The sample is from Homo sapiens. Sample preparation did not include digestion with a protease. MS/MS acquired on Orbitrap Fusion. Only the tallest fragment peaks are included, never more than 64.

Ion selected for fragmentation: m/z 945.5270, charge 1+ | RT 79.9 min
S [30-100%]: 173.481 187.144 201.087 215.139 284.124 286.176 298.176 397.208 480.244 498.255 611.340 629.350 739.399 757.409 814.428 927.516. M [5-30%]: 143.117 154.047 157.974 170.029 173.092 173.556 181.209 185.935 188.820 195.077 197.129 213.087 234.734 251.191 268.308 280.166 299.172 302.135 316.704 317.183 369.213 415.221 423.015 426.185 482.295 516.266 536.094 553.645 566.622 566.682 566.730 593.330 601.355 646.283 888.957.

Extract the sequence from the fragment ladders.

The precursor at m/z 945.5270 with charge 1+ has a neutral mass of 944.520 Da.

b ladder, read from the N-terminal end, beginning with a proton (1.007):
b2 215.139: +214.132 = tentatively L/I + T, order unknown
b3 286.176: +71.037 = A
b4 415.221: +129.045 = E
b5 516.266: +101.045 = T
b6 629.350: +113.084 = L/I
b7 757.409: +128.059 = Q
b8 814.428: +57.019 = G
From the final b ion to the whole peptide (MH+ minus water): 113.09 = L/I

Together the steps give [214.132]AETLQGL, with each open stretch written as its mass. Leu and Ile weigh the same, so both are written L.

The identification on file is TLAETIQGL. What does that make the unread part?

214.132 = TL (calculated 214.132)
Whole peptide: calculated 944.518 Da, measured 944.520.

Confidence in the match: 99%
Ions assigned: 173.092 = internal-AE-28, 187.144 = a2, 201.087 = internal-AE, 215.139 = b2, 284.124 = internal-AET-18, 286.176 = b3, 299.172 = y3-18, 302.135 = internal-AET, 317.183 = y3, 397.208 = b4-18, 415.221 = b4, 498.255 = b5-18, 516.266 = b5, 601.355 = a6, 611.340 = b6-18, 629.350 = b6, 739.399 = b7-18, 757.409 = b7, 814.428 = b8, 927.516 = p-18